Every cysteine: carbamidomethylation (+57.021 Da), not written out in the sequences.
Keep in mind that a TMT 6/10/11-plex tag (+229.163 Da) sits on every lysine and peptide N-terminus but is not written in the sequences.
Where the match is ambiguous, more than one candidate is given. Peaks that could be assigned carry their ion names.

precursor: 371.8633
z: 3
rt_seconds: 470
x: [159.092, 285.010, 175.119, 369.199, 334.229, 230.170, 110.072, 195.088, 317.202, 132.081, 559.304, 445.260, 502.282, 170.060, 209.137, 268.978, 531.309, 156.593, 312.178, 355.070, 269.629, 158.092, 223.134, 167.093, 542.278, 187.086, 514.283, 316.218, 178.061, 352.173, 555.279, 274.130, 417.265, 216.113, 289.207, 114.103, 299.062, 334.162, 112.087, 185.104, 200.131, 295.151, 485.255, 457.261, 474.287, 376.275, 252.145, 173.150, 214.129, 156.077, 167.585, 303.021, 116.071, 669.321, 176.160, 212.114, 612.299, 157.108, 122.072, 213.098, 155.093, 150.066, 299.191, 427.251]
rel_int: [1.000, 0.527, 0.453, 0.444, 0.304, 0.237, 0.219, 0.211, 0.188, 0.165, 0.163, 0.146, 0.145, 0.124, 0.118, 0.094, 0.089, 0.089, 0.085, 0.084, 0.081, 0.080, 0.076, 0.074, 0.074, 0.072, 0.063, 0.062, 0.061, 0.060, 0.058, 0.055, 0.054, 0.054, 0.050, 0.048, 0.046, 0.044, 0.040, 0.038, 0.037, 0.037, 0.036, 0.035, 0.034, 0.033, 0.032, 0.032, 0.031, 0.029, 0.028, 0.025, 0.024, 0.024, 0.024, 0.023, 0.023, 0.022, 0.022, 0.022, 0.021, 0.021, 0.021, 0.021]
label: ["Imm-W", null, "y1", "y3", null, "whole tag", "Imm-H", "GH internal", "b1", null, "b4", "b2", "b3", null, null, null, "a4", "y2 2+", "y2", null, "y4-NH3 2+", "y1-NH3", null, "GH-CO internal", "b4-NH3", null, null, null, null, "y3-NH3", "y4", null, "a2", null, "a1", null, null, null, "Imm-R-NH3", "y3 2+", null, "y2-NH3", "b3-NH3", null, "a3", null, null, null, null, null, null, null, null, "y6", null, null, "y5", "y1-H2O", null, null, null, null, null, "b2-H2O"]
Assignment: SQGGWGHR [high, 99%]
Error: +0.2 ppm
Matched intensity: 63%
Bonds covered: 7 of 7
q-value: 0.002
Species: Homo sapiens
Precursor neutral mass: 1112.568 Da
Residues whose order the peaks leave open: none

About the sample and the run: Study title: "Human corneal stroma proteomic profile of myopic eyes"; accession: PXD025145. This sample is of Homo sapiens origin. Recorded for this sample: run type: fraction series; material: corneal stroma tissue (surgical lenticule); clinical group: myopia; tmt channels: low myopia (3 pools) and high myopia (3 pools); fraction: fraction 8. Protease: trypsin. MS instrument: Q Exactive | fragmentation: HCD.